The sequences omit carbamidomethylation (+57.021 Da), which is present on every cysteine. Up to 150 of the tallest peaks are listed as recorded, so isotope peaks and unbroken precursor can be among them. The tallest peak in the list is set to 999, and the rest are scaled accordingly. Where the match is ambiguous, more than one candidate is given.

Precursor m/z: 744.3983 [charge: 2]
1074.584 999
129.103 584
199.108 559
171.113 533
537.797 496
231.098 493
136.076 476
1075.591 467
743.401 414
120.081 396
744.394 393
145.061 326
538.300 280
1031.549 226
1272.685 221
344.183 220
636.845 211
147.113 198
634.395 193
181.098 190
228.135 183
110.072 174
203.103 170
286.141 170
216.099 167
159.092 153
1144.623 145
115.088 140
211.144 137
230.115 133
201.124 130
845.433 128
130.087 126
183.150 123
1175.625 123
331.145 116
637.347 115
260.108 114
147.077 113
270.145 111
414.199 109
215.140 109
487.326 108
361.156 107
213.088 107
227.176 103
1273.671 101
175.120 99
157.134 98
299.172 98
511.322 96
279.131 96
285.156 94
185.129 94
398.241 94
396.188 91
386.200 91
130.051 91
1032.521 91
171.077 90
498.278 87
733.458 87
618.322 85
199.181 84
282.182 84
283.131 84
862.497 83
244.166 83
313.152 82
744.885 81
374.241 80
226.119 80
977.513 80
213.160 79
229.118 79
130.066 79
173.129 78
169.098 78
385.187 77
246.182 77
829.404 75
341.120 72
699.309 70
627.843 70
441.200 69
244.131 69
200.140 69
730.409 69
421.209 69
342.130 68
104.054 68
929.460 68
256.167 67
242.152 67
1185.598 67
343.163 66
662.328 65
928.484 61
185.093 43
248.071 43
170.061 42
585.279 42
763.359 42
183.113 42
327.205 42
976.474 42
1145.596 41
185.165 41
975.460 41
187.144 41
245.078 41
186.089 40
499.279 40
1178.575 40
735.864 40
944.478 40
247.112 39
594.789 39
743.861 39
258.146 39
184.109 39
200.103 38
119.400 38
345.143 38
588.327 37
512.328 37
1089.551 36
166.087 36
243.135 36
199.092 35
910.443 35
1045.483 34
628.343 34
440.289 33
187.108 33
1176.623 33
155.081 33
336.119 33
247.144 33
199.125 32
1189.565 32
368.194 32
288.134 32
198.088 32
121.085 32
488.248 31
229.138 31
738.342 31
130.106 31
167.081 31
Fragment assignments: y1 +K (147.113); y2 +V (246.182); y3 +Q (374.241); y4 +L (487.326); y5 +F (634.395); y6 +V (733.458); y7 +E (862.497); y9 +PD (1074.584); y9++ (537.797); y10 +T (1175.625); y10++ (588.327); y11 +P (1272.685); y11++ (636.845); b2 +SG (145.061); b3 +A (216.099); b4 +P (313.152); b5 +T (414.199); y1-H2O (129.103); y1-NH3 (130.087); y11-H2O++ (627.843); b3-H2O (198.088); b5-H2O (396.188); a4 (285.156); precursor++ (744.394); internal GAP (226.119); internal APT (270.145); internal PDE (342.130); internal PDEV (441.200); imm F (120.081); imm F iso1 (121.085); y9++ iso1 (538.300); y11-H2O++ iso1 (628.343); y11++ iso1 (637.347); y9 iso1 (1075.591); y10 iso1 (1176.623)
Match: SGAPTPDEVFLQVK [0.99]
Chemical formula: C67H106N16O22; Monoisotopic mass: 1486.7668 Da; Mass error: +10.3 ppm; Intensity explained: 38%; Cleavages seen: 11 of 13; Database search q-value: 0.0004; Species: Nematostella vectensis; Measured neutral mass: 1486.782 Da; Cleavage: one end was not made by the enzyme

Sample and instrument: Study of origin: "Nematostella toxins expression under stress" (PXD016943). Taxonomy: Nematostella vectensis. The sample: material: whole polyps (3 females pooled); strain: North Carolina population; treatment: control (20 °C, normal conditions). Protease for the digest: trypsin. Tandem mass spectra were obtained on Q Exactive by means of HCD fragmentation.